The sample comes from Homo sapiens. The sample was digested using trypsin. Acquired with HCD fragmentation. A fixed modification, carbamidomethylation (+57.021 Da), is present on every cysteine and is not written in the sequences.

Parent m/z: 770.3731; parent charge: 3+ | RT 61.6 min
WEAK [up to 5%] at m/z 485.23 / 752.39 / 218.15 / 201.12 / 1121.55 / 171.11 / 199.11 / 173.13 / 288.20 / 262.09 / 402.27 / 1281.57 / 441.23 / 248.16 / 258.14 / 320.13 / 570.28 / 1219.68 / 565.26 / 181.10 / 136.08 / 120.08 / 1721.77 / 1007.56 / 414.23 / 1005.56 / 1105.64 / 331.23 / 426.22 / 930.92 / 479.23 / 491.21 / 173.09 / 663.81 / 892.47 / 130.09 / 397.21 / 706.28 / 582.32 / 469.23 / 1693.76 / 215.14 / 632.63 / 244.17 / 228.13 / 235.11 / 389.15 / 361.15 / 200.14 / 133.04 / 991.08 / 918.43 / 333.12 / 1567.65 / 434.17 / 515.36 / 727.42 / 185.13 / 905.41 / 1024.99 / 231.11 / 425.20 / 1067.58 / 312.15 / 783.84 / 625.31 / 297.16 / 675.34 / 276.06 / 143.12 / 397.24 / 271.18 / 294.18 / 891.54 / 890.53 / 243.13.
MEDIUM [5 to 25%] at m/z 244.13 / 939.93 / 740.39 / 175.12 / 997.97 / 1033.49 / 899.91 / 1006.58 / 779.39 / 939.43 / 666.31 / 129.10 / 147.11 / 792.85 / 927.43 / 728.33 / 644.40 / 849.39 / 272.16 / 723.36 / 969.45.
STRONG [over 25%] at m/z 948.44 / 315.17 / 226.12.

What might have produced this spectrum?
- [+43.0058]-SLAVPTIEELEDEEERNHR, probability 99%

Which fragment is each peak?
- 948.44: y15(2+)
- 315.17: b3
- 226.12: b2-H2O
- 244.13: b2
- 939.93: y15-NH3(2+)
- 175.12: y1
- 997.97: y16(2+)
- 1033.49: y17(2+)
- 899.91: y14(2+)
- 939.43: y15-H2O(2+)
- 792.85: y12(2+)
- 728.33: y11(2+)
- 849.39: y13(2+)
- 969.45: y7
- 485.23: y7(2+)
- 171.11: int. AV
- 199.11: int. PT
- 441.23: int. PTIE
- 570.28: int. PTIEE
- 181.10: int. PT-H2O
- 414.23: b4
- 426.22: y3
- 663.81: y10(2+)
- 582.32: y4
- 215.14: int. TI
- 1567.65: y12-NH3
- 185.13: int. LA
- 1024.99: y17-NH3(2+)
- 783.84: y12-H2O(2+)
- 297.16: b3-H2O
- 143.12: int. AV-CO
- 243.13: int. IE

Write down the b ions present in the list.
b2, b3 and b4.